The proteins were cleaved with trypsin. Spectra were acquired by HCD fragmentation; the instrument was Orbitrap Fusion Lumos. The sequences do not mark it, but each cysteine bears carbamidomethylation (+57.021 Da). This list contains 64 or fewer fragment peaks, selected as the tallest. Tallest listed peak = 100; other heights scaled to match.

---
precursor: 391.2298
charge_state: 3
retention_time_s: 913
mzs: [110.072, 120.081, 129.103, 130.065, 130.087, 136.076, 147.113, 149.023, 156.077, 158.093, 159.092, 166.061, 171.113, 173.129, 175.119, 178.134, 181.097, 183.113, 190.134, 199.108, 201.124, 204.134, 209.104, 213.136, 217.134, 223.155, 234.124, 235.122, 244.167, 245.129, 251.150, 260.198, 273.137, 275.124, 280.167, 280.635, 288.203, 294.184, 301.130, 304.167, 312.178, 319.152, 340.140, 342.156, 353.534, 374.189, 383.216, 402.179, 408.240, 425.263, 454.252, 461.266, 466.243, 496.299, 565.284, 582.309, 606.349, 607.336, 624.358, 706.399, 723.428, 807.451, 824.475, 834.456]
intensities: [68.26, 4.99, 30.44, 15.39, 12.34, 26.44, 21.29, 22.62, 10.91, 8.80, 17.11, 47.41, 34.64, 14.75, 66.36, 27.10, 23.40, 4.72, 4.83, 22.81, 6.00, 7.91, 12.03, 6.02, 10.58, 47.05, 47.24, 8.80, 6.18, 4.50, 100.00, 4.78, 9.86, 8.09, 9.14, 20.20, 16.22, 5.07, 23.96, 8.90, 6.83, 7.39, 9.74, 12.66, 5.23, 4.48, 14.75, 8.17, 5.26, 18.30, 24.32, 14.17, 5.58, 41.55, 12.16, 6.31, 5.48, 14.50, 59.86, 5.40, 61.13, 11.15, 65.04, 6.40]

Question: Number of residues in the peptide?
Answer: Number of residues: 10.

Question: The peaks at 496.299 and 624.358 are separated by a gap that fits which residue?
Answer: It works out to 128.059, which fits glutamine (Q) (residue mass 128.059).

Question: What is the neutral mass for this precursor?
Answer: 1170.668 Da; that is (m/z − 1.00728) times 3.

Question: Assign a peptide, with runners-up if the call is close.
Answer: LHPTVQAHLR (99%)

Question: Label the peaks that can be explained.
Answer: {"b2+": 251.150, "imm(H)": 110.072, "y1+": 175.119, "y7+": 824.475, "y6+": 723.428, "y5+": 624.358, "a2+": 223.155, "y4+": 496.299, "internal PT-CO": 171.113, "internal PT-H2O": 181.097, "internal PT": 199.108, "y3+": 425.263, "y2+": 288.203, "internal TV-CO": 173.129, "y5-NH3+": 607.336, "y8++": 461.266, "internal AH": 209.104, "y7-NH3+": 807.451, "y5-NH3++": 304.167, "y1-NH3+": 158.093, "internal HP": 235.122, "y3++": 213.136, "internal TV": 201.124, "y6-NH3+": 706.399, "y3-NH3+": 408.240, "y9+++": 353.534, "internal TV-H2O": 183.113}
Looks chimeric with: HYTWQAAHR [z=3] - b2+ 301.130, y2+ 312.178, y3+ 383.216, b3+ 402.179, y4+ 454.252, y5+ 582.309